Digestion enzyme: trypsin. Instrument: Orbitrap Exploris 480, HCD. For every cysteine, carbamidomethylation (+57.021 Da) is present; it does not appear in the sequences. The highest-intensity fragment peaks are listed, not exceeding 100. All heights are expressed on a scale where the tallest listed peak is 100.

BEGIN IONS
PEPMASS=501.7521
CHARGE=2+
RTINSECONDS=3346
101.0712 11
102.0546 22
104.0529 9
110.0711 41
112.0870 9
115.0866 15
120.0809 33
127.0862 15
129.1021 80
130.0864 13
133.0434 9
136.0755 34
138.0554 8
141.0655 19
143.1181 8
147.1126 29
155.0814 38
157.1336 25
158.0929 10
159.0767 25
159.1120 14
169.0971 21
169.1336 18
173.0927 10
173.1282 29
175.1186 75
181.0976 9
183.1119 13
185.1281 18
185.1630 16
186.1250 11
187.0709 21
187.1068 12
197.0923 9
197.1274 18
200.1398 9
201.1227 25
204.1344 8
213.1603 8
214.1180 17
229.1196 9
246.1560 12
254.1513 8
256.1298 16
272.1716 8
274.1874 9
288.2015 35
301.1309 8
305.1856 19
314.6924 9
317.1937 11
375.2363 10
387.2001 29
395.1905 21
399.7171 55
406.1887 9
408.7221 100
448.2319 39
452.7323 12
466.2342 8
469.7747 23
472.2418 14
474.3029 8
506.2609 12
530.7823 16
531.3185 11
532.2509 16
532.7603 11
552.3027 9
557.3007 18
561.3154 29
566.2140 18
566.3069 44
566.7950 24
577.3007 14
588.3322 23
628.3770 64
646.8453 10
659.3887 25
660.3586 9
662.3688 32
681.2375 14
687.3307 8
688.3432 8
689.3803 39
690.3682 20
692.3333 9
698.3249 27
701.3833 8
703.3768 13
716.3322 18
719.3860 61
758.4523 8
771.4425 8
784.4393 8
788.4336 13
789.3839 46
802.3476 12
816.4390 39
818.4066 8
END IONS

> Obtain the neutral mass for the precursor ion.
Result 1001.490 Da; calc: (m/z − 1.00728) × 2.

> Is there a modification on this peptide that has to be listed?
The answer is no.

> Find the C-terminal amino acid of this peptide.
R, that is, arginine.

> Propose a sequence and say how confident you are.
* ADPGTIMAAR (90%)

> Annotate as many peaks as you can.
m/z 104.0529: Imm-M
m/z 112.0870: Imm-R-17
m/z 158.0929: y1-17
m/z 159.0767: a2
m/z 175.1186: y1
m/z 187.0709: b2
m/z 246.1560: y2
m/z 256.1298: a3
m/z 317.1937: y3
m/z 399.7171: y8-18^2
m/z 408.7221: y8^2
m/z 448.2319: y4
m/z 466.2342: y9^2
m/z 561.3154: y5
m/z 662.3688: y6
m/z 719.3860: y7
m/z 816.4390: y8